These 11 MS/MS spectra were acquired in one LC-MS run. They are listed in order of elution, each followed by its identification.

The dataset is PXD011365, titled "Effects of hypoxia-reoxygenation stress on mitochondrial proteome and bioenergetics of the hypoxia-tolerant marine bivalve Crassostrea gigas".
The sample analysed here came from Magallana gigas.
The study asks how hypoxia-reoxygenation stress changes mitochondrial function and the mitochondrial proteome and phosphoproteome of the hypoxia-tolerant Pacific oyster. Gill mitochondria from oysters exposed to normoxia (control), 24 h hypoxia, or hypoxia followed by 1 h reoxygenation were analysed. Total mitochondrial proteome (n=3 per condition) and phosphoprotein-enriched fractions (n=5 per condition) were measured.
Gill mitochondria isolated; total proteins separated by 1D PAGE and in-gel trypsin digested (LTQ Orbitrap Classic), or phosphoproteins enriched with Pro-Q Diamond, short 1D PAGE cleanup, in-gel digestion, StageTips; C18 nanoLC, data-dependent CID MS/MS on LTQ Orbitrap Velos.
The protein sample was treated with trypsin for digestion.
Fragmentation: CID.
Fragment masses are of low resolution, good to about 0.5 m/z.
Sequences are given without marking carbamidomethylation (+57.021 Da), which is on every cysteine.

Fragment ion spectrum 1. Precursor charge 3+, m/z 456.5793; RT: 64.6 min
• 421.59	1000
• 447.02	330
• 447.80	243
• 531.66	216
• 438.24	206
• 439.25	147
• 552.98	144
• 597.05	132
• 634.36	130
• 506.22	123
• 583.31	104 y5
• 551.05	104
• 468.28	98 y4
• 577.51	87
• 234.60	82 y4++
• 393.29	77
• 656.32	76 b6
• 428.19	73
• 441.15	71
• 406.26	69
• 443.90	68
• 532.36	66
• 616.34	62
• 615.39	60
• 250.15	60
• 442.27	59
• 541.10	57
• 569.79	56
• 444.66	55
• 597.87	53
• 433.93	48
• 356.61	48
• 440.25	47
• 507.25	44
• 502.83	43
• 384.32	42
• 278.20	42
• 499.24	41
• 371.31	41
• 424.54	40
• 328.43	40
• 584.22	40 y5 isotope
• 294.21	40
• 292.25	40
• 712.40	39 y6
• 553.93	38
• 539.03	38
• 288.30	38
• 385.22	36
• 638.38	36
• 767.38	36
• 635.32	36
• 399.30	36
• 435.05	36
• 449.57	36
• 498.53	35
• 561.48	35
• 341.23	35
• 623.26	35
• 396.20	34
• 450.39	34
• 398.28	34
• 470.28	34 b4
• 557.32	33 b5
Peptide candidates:
#1 QEIVSVEDPPVR, 90%

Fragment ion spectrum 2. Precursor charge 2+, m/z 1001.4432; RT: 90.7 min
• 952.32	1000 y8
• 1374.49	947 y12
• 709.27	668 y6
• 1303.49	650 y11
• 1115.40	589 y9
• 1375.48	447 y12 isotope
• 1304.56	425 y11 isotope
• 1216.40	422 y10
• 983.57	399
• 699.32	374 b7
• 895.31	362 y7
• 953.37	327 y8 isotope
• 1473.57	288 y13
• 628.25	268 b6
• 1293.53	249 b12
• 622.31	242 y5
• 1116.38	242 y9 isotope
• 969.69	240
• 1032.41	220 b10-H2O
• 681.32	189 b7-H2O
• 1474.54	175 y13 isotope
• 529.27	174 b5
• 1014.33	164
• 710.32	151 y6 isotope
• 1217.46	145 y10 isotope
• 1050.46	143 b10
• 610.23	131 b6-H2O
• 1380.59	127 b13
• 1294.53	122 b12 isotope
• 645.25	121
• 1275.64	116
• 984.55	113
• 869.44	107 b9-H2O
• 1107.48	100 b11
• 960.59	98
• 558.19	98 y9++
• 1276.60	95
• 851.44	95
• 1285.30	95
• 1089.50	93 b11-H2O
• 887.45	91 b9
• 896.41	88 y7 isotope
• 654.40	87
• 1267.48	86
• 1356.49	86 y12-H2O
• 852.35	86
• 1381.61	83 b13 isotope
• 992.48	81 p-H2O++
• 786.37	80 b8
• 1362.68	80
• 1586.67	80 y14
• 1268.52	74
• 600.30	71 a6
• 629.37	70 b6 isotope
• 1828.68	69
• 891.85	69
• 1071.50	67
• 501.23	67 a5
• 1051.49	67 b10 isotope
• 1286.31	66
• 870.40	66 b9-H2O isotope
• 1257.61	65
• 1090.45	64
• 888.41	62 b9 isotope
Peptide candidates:
#1 SPCALVASTYGWSGNM[Oxidation]ER, 99%

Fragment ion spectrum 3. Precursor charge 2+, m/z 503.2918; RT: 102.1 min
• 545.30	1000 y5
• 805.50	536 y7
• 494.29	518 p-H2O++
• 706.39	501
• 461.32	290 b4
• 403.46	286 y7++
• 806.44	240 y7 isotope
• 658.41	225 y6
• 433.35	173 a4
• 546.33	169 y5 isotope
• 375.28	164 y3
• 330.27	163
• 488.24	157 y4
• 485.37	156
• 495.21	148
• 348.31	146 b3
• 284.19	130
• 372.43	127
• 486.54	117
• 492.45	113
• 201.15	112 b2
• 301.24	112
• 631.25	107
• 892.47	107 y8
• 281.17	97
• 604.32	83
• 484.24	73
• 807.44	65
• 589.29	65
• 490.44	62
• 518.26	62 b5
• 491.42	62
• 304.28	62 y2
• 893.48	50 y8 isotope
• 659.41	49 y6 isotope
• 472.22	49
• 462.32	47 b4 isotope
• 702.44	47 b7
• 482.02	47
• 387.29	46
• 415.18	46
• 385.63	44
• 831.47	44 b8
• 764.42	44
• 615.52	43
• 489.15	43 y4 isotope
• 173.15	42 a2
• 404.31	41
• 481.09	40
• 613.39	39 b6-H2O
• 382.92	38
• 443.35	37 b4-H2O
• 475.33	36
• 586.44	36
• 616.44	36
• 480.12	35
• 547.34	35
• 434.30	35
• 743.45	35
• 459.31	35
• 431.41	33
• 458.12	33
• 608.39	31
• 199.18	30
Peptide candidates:
#1 ISFLGLAER, 99%

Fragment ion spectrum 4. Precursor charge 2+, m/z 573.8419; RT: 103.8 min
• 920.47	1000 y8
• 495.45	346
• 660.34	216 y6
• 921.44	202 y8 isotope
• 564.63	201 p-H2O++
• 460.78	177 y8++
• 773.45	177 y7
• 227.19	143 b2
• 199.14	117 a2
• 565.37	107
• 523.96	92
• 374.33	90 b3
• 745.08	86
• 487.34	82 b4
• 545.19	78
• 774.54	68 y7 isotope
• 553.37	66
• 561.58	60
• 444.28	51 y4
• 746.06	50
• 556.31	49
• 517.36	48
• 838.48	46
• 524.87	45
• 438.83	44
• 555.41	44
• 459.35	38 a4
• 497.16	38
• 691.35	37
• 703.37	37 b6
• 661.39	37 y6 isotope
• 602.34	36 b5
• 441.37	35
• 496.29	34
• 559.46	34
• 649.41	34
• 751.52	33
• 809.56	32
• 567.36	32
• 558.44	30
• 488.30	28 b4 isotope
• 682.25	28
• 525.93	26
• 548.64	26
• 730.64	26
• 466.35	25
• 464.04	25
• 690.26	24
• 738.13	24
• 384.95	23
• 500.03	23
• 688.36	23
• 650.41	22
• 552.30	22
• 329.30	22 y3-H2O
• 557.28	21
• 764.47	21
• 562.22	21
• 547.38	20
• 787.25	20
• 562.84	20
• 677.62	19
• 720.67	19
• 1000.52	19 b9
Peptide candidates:
#1 IIFIDTPSLK, 99%

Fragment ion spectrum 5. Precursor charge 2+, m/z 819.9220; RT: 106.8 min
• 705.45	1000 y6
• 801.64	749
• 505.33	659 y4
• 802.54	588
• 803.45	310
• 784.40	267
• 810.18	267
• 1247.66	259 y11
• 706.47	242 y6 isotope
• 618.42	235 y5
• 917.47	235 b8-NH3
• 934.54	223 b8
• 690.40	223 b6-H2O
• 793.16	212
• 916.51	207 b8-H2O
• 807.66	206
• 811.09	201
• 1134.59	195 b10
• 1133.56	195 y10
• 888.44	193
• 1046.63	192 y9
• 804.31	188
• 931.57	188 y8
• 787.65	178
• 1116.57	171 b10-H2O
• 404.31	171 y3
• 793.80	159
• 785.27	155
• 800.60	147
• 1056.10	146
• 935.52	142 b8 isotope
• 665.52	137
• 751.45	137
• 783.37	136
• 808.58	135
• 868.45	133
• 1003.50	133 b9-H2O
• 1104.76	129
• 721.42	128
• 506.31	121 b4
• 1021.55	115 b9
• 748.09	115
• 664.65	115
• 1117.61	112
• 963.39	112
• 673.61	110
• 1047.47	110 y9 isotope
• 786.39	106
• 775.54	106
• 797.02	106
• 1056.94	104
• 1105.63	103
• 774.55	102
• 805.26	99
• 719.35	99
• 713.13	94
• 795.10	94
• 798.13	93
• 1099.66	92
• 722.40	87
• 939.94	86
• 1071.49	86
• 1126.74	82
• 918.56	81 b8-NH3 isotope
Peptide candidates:
#1 EYVNSDILSLTTQR, 99%

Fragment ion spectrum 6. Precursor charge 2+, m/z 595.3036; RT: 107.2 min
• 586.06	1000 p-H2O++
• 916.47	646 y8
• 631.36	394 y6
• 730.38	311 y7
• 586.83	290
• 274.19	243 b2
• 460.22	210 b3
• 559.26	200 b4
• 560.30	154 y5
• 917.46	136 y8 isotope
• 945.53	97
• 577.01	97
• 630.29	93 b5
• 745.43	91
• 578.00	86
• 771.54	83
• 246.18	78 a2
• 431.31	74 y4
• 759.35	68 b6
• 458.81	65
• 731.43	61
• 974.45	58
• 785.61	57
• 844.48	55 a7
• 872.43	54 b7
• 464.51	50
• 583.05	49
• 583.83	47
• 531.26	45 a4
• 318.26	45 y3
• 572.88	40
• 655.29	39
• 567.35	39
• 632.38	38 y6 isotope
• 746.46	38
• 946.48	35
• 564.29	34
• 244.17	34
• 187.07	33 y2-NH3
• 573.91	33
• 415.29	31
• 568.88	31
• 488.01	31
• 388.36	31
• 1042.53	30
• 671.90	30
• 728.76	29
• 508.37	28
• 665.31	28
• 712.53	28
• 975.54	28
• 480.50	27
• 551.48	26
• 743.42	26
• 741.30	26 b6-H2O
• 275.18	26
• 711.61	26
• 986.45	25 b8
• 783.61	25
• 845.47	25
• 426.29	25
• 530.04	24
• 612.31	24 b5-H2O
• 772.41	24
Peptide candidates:
#1 SWWVAELNGK, 99%

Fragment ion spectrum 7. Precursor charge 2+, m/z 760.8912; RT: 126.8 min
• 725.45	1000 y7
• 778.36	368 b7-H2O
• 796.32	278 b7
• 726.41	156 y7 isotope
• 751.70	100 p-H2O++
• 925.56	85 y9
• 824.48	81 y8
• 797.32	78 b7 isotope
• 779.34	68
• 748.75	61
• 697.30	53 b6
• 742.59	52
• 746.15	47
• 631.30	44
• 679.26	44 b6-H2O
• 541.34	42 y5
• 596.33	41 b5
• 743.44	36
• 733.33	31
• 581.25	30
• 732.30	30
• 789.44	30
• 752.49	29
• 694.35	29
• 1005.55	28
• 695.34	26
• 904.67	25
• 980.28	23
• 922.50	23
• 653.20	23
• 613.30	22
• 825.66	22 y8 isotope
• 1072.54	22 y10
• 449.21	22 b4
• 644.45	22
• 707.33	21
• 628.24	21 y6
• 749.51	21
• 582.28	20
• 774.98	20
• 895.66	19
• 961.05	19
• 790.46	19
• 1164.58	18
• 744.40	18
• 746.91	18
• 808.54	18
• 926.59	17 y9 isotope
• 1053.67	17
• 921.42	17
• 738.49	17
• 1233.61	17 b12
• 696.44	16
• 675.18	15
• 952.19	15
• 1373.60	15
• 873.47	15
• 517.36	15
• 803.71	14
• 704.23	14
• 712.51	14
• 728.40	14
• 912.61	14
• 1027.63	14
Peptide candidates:
#1 DAFDFTVPSPGVIR, 99%

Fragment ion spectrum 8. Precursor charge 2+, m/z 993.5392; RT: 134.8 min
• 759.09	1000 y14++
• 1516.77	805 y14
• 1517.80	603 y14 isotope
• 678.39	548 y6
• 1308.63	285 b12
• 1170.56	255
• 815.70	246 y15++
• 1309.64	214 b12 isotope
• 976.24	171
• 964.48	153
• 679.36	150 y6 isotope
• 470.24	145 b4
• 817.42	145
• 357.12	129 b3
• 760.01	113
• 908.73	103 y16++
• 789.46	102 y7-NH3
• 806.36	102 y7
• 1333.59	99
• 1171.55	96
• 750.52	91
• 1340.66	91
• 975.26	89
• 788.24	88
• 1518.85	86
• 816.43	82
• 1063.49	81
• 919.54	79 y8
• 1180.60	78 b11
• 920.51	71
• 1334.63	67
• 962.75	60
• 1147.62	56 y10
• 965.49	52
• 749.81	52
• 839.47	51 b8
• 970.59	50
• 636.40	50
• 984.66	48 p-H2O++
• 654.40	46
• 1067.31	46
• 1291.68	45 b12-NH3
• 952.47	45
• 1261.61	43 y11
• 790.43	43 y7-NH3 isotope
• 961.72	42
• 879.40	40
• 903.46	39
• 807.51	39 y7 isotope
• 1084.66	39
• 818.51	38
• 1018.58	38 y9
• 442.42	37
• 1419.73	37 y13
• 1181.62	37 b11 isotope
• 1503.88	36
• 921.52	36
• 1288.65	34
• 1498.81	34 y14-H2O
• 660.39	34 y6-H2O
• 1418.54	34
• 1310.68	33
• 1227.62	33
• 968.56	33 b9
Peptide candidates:
#1 GLWIPGTNEVLQPSFVTK, 99%

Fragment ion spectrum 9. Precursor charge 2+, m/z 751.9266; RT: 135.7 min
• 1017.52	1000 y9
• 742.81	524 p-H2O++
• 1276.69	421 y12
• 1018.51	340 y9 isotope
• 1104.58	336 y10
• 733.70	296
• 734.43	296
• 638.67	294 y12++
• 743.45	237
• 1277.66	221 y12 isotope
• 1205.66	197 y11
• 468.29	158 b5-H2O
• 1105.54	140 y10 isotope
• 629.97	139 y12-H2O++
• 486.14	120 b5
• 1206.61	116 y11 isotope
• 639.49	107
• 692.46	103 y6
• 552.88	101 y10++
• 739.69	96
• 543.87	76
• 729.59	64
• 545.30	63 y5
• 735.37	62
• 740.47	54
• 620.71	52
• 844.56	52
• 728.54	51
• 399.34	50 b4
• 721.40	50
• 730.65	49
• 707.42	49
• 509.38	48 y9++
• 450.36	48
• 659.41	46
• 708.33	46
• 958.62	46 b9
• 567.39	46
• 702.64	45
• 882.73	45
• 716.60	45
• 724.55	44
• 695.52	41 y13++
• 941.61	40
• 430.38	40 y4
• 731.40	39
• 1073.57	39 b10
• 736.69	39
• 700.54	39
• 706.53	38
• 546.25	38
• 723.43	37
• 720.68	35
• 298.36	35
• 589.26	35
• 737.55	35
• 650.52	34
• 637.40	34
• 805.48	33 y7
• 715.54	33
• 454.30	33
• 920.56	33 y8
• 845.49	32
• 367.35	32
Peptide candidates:
#1 LIATSPDLFDGILK, 99%

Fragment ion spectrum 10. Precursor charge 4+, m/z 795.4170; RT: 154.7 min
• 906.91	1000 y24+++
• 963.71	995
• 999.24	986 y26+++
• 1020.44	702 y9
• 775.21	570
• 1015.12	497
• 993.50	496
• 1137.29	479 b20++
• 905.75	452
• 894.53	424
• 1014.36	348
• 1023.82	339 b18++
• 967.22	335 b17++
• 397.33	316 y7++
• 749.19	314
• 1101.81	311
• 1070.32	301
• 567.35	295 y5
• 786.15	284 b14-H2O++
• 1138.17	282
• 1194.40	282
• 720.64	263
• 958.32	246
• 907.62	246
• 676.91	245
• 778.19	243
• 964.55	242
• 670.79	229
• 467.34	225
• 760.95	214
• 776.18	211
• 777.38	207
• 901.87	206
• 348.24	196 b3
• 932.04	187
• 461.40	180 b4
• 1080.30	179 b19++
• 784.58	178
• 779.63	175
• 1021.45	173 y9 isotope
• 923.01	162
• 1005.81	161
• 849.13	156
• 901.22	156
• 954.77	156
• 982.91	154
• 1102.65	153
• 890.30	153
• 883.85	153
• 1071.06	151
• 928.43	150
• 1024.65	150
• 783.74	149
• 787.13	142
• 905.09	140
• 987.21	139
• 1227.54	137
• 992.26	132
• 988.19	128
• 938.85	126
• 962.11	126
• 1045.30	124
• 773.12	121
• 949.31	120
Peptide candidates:
#1 ALYLPETLSTEEQLKESIINLPETMTSK, 90%

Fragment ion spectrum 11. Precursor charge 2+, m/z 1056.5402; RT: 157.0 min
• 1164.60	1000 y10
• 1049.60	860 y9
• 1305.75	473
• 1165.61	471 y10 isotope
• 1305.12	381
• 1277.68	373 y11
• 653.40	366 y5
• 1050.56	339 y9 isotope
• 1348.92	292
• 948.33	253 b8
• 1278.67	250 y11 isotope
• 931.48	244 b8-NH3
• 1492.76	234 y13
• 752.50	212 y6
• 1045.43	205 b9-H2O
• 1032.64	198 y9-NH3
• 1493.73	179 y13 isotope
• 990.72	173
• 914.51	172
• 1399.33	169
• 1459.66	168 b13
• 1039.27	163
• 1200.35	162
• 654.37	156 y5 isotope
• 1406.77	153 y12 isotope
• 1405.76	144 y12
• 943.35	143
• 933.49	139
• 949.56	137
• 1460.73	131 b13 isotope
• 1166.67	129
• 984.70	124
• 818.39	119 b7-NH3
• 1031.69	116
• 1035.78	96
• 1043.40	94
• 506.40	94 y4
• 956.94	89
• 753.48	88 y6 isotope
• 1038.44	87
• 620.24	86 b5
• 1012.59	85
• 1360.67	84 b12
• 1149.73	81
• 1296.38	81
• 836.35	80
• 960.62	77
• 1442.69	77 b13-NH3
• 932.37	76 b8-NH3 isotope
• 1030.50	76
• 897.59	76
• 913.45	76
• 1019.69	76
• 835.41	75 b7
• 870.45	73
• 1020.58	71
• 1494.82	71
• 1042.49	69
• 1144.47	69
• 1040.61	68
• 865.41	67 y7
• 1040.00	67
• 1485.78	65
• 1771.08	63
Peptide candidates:
#1 NLNDYSQLDPSLVFAFLR, 99%